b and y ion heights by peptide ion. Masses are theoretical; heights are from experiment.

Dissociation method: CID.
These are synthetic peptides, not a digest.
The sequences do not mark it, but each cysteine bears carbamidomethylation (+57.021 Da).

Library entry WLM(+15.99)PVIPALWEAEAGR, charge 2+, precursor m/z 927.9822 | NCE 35
1. (300.17, 3) (b2+)
2. (303.18, 2) (y3+)
3. (447.21, 27) (b3+)
4. (466.24, 1) (y8++)
5. (503.26, 2) (y5+)
6. (544.26, 1) (b4+)
7. (550.28, 2) (y10++)
8. (632.30, 6) (y6+)
9. (643.33, 9) (b5+)
10. (656.36, 1) (y12++)
11. (704.88, 5) (y13++)
12. (756.41, 39) (b6+)
13. (778.40, 75) (y14++)
14. (818.38, 9) (y7+)
15. (853.46, 3) (b7+)
16. (1002.50, 2) (y9+)
17. (1037.59, 3) (b9+)
18. (1099.55, 100) (y10+)
19. (1212.64, 16) (y11+)
20. (1223.66, 4) (b10+)
21. (1311.71, 3) (y12+)
22. (1352.71, 3) (b11+)
23. (1408.76, 93) (y13+)
24. (1552.79, 1) (b13+)
25. (1555.79, 3) (y14+)

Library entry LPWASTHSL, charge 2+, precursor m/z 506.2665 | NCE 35
1. (211.14, 6) (b2+)
2. (219.13, 5) (y2+)
3. (356.19, 2) (y3+)
4. (397.22, 14) (b3+)
5. (401.20, 16) (y7++)
6. (440.72, 47) (b8++)
7. (449.72, 100) (y8++)
8. (457.24, 2) (y4+)
9. (468.26, 6) (b4+)
10. (544.27, 12) (y5+)
11. (615.31, 15) (y6+)
12. (793.40, 7) (b7+)
13. (801.39, 24) (y7+)
14. (880.43, 3) (b8+)
15. (898.44, 5) (y8+)

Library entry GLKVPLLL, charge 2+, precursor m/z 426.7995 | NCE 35
1. (132.10, 19) (y1+)
2. (171.11, 4) (b2+)
3. (245.19, 17) (y2+)
4. (299.21, 4) (b3+)
5. (361.25, 69) (b7++)
6. (398.28, 15) (b4+)
7. (455.32, 14) (y4+)
8. (495.33, 2) (b5+)
9. (554.39, 9) (y5+)
10. (608.41, 27) (b6+)
11. (682.49, 20) (y6+)
12. (721.50, 100) (b7+)